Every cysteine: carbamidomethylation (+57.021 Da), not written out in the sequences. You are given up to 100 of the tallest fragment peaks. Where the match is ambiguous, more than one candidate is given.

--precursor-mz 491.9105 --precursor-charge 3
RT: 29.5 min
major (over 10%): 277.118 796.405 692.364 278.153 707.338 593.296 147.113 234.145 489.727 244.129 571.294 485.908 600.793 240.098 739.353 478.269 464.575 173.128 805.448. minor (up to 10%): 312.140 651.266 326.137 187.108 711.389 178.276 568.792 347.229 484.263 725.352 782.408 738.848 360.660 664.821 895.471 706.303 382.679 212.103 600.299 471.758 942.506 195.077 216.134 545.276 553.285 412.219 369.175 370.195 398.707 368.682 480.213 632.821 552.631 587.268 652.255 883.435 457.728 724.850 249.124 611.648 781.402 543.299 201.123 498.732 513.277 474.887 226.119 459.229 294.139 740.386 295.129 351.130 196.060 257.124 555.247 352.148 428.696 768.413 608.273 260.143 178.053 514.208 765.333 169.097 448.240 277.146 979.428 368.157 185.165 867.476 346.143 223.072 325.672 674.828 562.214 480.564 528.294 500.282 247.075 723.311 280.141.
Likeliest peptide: QQQM(ox)HIVDMLSK - 99%
Calculated mass: 1472.7116 Da
Precursor mass error: -1.3 ppm
Explained intensity: 35%
Backbone bonds with an ion: 10 of 11
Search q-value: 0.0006
Neutral mass: 1472.710 Da
Residues whose order the peaks leave open: none
Assignments: 147.113: y1, 216.134: y2-18, 234.145: y2, 240.098: b2-17, 257.124: b2, 326.137: b5-18(2+), 346.143: int VDM, 347.229: y3, 368.157: b3-17, 382.679: b6-18(2+), 459.229: int IVDM, 471.758: y8(2+), 478.269: y4, 485.908: parent-18(3+), 489.727: b8-18(2+), 498.732: b8(2+), 513.277: y9-64(2+), 514.208: b4-18, 545.276: y9(2+), 555.247: b9-18(2+), 593.296: y5, 600.299: y10-18(2+), 600.793: y10-17(2+), 651.266: b5-18, 652.255: b5-17, 664.821: y11-17(2+), 692.364: y6, 765.333: b6-17, 805.448: y7, 942.506: y8, 979.428: b8-17

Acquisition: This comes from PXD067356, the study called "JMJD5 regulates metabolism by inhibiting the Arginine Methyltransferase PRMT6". The study covers Homo sapiens and Mus musculus. The digest was prepared with trypsin. Instrument and fragmentation method: Orbitrap Fusion Lumos, HCD.